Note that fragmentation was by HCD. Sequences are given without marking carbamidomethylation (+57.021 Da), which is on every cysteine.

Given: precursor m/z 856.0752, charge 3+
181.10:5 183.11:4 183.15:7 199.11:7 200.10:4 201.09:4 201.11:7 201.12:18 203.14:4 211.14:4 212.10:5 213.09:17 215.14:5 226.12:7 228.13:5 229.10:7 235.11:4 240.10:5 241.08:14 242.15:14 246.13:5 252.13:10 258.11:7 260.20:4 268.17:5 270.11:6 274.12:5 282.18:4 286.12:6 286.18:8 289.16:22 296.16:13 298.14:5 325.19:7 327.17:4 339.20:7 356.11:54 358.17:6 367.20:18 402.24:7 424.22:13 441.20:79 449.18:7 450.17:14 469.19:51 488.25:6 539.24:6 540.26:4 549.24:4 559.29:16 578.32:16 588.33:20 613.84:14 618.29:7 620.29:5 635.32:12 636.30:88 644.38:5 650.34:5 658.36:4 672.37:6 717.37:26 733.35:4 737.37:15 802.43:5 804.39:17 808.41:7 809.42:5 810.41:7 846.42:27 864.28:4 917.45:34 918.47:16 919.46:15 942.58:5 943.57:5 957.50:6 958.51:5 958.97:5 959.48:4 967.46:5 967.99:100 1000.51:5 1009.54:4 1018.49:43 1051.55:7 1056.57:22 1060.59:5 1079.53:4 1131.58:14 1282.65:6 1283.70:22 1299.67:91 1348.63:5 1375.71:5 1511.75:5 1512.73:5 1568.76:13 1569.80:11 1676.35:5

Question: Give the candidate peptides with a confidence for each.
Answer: (-17.03)-QEDLYPPTAGPDPALTAEEWLGGR (firm)

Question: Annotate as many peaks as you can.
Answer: 181.10: internal PT-H2O, 199.11: internal PT, 201.09: internal AE, 213.09: a2, 215.14: internal LT, 226.12: internal AGP, 228.13: internal LGG, 241.08: b2, 268.17: internal ALT-H2O, 270.11: internal GPD, 282.18: internal PAL, 286.18: internal ALT, 289.16: y3, 296.16: internal PPT, 327.17: internal PTAG, 356.11: b3, 367.20: internal PPTA, 402.24: y4, 424.22: internal PPTAG, 441.20: a4, 469.19: b4, 539.24: internal PTAGPD, 588.33: y5, 650.34: y12++, 717.37: y6, 846.42: y7, 917.45: y8, 919.46: y18++, 958.97: y19-H2O++, 959.48: y19-NH3++, 967.99: y19++, 1018.49: y9, 1131.58: y10, 1282.65: y12-NH3, 1299.67: y12, 1511.75: y14, 1568.76: y15

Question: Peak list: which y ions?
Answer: y3, y4, y5, y6, y7, y8, y9, y10, y12, y14, y15, y18 and y19.

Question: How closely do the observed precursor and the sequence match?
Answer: From the calculated m/z, 856.0747, an error of +0.6 ppm follows.

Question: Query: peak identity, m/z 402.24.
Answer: Identity of m/z 402.24: y4 - the last 4 residues (LGGR), charge 1+.